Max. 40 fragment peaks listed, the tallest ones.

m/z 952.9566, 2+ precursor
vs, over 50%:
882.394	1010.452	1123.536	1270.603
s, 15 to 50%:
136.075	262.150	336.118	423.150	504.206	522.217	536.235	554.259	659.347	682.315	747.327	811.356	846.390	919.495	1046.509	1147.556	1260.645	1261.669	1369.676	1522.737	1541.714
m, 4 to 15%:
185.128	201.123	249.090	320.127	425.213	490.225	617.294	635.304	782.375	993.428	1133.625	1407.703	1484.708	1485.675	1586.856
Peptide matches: {"ISYGDVFLQAEQEYSR": "very strong"}
Mass error: +1.8 ppm
Cleavages seen: 13 of 15
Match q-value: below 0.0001
Neutral mass: 1903.899 Da
Order not fixed by the main ion series: I1-S2, S15-R16
Annotation: y2 +SR 262.150, y3 +Y 425.213, y4 +E 554.259, y5 +Q 682.315, y6 +E 811.356, y7 +A 882.394, y8 +Q 1010.452, y9 +L 1123.536, y10 +F 1270.603, y11 +V 1369.676, y12 +D 1484.708, y13 +G 1541.714, b2 +IS 201.123, b5 +YGD 536.235, b6 +V 635.304, b7 +F 782.375, y8-NH3 993.428, b6-H2O 617.294, internal YGD 336.118, internal SYGD 423.150, Imm-Y 136.075
Another precursor seems to contribute: LAAQDFLTTVVEQDNNK (2+, m/z 953.48): b2 185.128, y4 490.225, y6 747.327, y7 846.390, y9 1046.509, y10 1147.556, y11 1260.645, y12 1407.703, y13 1522.737

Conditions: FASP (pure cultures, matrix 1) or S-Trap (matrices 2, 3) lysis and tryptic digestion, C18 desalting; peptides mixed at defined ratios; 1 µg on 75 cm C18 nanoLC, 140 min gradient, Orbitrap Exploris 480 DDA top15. Enzymatic digestion was performed using trypsin. Spectra were recorded on Orbitrap Exploris 480 using HCD fragmentation.